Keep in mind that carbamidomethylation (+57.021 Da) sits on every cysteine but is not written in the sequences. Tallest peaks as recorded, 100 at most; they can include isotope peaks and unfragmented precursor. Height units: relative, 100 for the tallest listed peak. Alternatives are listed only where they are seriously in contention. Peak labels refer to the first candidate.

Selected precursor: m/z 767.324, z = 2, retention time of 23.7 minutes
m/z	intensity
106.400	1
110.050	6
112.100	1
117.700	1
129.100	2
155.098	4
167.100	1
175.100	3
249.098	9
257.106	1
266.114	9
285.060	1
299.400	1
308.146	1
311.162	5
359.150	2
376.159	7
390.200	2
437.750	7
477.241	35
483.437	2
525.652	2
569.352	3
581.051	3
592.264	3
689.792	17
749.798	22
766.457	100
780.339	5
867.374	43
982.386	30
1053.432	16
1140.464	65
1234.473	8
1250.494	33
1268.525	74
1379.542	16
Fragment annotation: 390.200 y4 | 477.241 y5 +S | 592.264 y6 +D | 780.339 y8 +ST | 867.374 y9 +S | 982.386 y10 +D | 1053.432 y11 +A | 1140.464 y12 +S | 1268.525 y13 +Q | 1250.494 y13-H2O | 1379.542 y14-NH3 | 689.792 y14-H2O^2+ | 249.098 b2-NH3
Sequence: HQQSADSSTDSGTGR (99%)
Modified residues: none
Monoisotopic mass: 1532.6451 Da
Share of listed intensity explained: 65%
Bond coverage: 9 of 14
Taxon: Homo sapiens
Precursor neutral mass: 1532.633 Da

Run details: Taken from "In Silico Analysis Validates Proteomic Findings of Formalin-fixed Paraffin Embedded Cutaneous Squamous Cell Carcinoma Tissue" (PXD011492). The sample comes from Homo sapiens. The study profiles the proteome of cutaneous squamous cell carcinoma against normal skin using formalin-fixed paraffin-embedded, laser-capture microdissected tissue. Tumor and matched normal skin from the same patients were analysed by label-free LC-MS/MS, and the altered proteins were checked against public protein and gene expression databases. The sample: material: skin tissue, formalin-fixed paraffin-embedded, laser-capture microdissected; clinical group: normal skin. The digest was prepared with trypsin. Analysis was carried out on LTQ Orbitrap.